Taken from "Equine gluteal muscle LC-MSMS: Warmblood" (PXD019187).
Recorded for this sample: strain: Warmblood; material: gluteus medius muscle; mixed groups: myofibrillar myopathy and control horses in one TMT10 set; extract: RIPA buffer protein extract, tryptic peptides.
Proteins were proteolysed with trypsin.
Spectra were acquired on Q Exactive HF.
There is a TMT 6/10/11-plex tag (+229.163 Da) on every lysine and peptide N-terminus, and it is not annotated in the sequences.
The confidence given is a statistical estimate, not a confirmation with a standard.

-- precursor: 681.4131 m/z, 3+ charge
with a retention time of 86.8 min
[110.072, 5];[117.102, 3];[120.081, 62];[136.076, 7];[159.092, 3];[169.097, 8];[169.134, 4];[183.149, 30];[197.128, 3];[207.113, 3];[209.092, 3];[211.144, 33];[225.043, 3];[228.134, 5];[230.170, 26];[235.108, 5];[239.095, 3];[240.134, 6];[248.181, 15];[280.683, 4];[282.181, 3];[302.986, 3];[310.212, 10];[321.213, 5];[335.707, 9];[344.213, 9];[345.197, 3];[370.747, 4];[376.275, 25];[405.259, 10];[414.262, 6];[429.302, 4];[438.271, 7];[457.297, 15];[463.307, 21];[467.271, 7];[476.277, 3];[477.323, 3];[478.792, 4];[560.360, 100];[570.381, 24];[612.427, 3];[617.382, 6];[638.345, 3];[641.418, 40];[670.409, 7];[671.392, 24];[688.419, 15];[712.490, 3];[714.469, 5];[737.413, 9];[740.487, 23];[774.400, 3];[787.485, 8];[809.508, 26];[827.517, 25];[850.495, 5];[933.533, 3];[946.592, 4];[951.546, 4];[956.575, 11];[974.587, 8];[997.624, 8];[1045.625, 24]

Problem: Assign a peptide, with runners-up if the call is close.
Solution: NILAVSFAPLVQPSK (secure, 99%)

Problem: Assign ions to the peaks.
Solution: 120.081 -> Imm-F, 169.097 -> AP internal, 183.149 -> PL-28 internal, 207.113 -> SF-28 internal, 211.144 -> PL internal, 228.134 -> VQ internal, 230.170 -> whole tag, 235.108 -> SF internal, 280.683 -> y3(2+), 282.181 -> APL internal, 310.212 -> PLV internal, 335.707 -> y4-18(2+), 344.213 -> b1, 376.275 -> y1, 429.302 -> a2, 438.271 -> PLVQ internal, 457.297 -> b2, 463.307 -> y2, 560.360 -> y3, 570.381 -> b3, 641.418 -> b4, 670.409 -> y4-18, 671.392 -> y4-17, 688.419 -> y4, 712.490 -> a5, 740.487 -> b5, 787.485 -> y5, 809.508 -> b6-18, 827.517 -> b6, 946.592 -> a7, 956.575 -> b7-18, 974.587 -> b7, 997.624 -> y7, 1045.625 -> b8